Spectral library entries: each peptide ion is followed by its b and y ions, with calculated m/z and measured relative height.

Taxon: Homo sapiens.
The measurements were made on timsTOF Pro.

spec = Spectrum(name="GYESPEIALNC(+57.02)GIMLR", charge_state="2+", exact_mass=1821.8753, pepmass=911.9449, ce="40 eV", ms2={419.243: (43, "y3"), 589.349: (100, "y5"), 776.346: (71, "b7"), 863.423: (57, "y7"), 960.467: (63, "b9"), 976.507: (49, "y8"), 1047.544: (34, "y9"), 1386.723: (67, "y12")})

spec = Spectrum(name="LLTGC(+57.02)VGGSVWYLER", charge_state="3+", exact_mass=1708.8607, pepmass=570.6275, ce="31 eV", ms2={385.245: (7, "b4"), 433.232: (44, "y6^2+"), 505.259: (100, "y8^2+"), 545.275: (3, "b5"), 580.309: (47, "y4"), 663.319: (40, "y11^2+"), 701.365: (25, "b7"), 758.387: (23, "b8"), 766.388: (32, "y5"), 865.457: (37, "y6")})

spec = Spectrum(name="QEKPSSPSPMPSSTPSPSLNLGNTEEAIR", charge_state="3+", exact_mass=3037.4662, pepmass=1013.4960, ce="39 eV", ms2={535.253: (47, "b10^2+"), 657.320: (94, "b6"), 670.811: (89, "b13^2+"), 707.370: (100, "y13^2+"), 721.335: (79, "b14^2+"), 799.413: (55, "y15^2+"), 832.416: (85, "y7"), 849.936: (90, "y16^2+"), 861.904: (30, "b17^2+"), 889.437: (67, "y8"), 961.962: (50, "b19^2+"), 985.495: (56, "y19^2+"), 1002.521: (31, "y9"), 1069.498: (50, "b10"), 1075.525: (57, "b21^2+"), 1316.680: (33, "y12"), 1340.615: (28, "b13"), 1340.624: (44, "b26^2+"), 1413.733: (43, "y13"), 1441.663: (30, "b14"), 1625.748: (34, "b16")})

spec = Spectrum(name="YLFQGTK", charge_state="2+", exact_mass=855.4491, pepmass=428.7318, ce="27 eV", ms2={277.155: (24, "b2"), 305.182: (60, "y3"), 424.223: (38, "b3"), 433.241: (45, "y4"), 552.282: (28, "b4"), 580.309: (88, "y5"), 693.393: (100, "y6")})

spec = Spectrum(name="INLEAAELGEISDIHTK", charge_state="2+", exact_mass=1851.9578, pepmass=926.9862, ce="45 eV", ms2={228.134: (81, "b2"), 341.218: (91, "b3"), 385.219: (37, "y3"), 470.261: (43, "b4"), 541.298: (100, "b5"), 612.335: (49, "b6"), 613.330: (86, "y5"), 700.362: (84, "y6"), 741.378: (63, "b7"), 813.446: (45, "y7"), 854.462: (34, "b8"), 942.489: (11, "y8"), 999.511: (98, "y9"), 1040.526: (20, "b10"), 1112.595: (43, "y10"), 1153.610: (30, "b11"), 1241.637: (81, "y11"), 1312.674: (46, "y12"), 1383.711: (47, "y13")})

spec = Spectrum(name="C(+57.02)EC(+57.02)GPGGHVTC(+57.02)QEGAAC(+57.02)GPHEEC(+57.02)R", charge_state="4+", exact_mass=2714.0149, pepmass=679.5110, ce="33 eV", ms2={335.150: (55, "y2"), 365.650: (72, "y5^2+"), 414.177: (55, "y6^2+"), 428.147: (68, "b8^2+"), 450.111: (69, "b3"), 558.221: (81, "y9^2+"), 593.235: (74, "y4"), 622.251: (95, "y11^2+"), 730.294: (81, "y5"), 765.282: (89, "b14^2+"), 827.346: (60, "y6"), 884.368: (74, "y7"), 1044.399: (39, "y8"), 1055.403: (100, "b10"), 1104.952: (67, "y20^2+"), 1115.436: (80, "y9")})

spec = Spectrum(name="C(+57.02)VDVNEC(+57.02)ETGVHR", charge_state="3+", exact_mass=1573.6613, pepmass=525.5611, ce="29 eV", ms2={312.178: (68, "y2"), 375.133: (91, "b3"), 429.698: (52, "y7^2+"), 468.268: (60, "y4"), 474.202: (68, "b4"), 569.315: (62, "y5"), 588.245: (40, "b5"), 698.358: (47, "y6"), 717.287: (73, "b6"), 858.389: (56, "y7"), 987.431: (45, "y8"), 1101.474: (100, "y9")})

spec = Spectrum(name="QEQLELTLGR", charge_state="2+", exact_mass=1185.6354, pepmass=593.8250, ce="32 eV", ms2={345.224: (88, "y3"), 386.167: (71, "b3"), 446.272: (52, "y4"), 499.251: (53, "b4"), 559.356: (72, "y5"), 688.399: (100, "y6"), 801.483: (52, "y7"), 842.425: (83, "b7"), 929.541: (55, "y8"), 955.509: (50, "b8"), 1058.584: (16, "y9")})

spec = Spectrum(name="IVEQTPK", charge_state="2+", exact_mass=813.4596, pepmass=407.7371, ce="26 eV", ms2={244.166: (40, "y2"), 345.213: (22, "y3"), 470.261: (36, "b4"), 473.272: (23, "y4"), 602.314: (42, "y5"), 701.383: (100, "y6")})

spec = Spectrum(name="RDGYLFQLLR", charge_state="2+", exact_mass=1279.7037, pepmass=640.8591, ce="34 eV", ms2={605.304: (88, "b5"), 676.414: (100, "y5"), 752.373: (42, "b6"), 789.498: (71, "y6"), 880.431: (68, "b7"), 952.561: (47, "y7"), 993.515: (55, "b8"), 1009.583: (69, "y8"), 1106.599: (66, "b9"), 1124.610: (94, "y9")})

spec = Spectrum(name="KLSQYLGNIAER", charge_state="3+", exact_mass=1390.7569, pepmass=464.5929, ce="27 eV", ms2={304.162: (56, "y2"), 329.218: (47, "b3"), 375.199: (50, "y3"), 457.277: (62, "b4"), 488.283: (40, "y4"), 509.290: (53, "b9^2+"), 602.326: (49, "y5"), 620.340: (98, "b5"), 632.338: (17, "y11^2+"), 659.347: (100, "y6"), 733.424: (74, "b6"), 772.431: (46, "y7"), 790.446: (76, "b7"), 904.489: (43, "b8")})

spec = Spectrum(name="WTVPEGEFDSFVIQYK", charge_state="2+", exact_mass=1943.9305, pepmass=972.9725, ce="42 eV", ms2={288.134: (100, "b2"), 613.298: (61, "b5"), 650.387: (84, "y5"), 670.320: (88, "b6"), 799.362: (77, "b7"), 884.488: (70, "y7"), 999.515: (67, "y8"), 1146.583: (9, "y9"), 1332.647: (77, "y11"), 1558.742: (58, "y13")})

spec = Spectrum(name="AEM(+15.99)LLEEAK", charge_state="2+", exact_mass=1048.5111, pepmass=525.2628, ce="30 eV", ms2={218.150: (80, "y2"), 476.235: (85, "y4"), 589.319: (81, "y5"), 702.403: (100, "y6"), 849.439: (66, "y7")})

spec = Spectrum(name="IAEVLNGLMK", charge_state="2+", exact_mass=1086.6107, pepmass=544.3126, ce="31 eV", ms2={278.153: (66, "y2"), 391.237: (32, "y3"), 413.239: (61, "b4"), 640.366: (34, "b6"), 675.386: (13, "y6"), 697.388: (29, "b7"), 974.534: (100, "y9")})